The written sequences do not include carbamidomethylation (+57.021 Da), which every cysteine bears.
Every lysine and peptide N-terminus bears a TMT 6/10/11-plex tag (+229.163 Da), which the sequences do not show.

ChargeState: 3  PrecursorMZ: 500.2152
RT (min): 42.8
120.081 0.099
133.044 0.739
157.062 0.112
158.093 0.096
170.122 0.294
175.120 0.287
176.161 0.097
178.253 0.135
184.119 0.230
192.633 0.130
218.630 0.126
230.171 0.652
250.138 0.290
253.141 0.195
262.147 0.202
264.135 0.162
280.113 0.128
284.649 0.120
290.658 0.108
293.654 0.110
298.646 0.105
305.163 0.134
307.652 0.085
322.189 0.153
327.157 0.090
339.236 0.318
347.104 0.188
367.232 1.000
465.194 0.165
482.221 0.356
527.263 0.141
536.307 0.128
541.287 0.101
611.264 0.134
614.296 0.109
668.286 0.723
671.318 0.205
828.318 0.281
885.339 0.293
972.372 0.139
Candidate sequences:
- HCSGCGECFR (confidence 0.99)
Elemental formula: C56[13C]4H92N19[15N]O19S3; Theoretical neutral mass: 1497.6114 Da; Cleavages seen: 9 of 9; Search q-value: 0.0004; Taxon: Desulfitobacterium hafniense; Neutral mass: 1497.624 Da; Order taken from the database: none
Identified fragments:
y1 +R 175.12
y2 +F 322.19
y3 +C 482.22
y4 +E 611.26
y5 +G 668.29
y6 +C 828.32
y7 +G 885.34
y8 +S 972.37
b1 +H 367.23
b1++ 184.12
b2 +C 527.26
b2++ 264.14
b3 +S 614.30
b3++ 307.65
b4 +G 671.32
y1-NH3 158.09
y2-NH3 305.16
y3-NH3 465.19
b3-H2O++ 298.65
b4-H2O++ 327.16
a1 339.24
internal-CGE 347.10
F immonium 120.08
C(cam) immonium 133.04
tag ion 230.17

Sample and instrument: The analysed material came from Desulfitobacterium hafniense DCB-2. Conditions of this sample: strain: DCB-2; material: cells; extract: OFF-Gel peptide fraction; fraction: 09. The enzyme used for digestion was trypsin. Tandem mass spectra were obtained on Orbitrap Fusion Lumos by means of HCD fragmentation.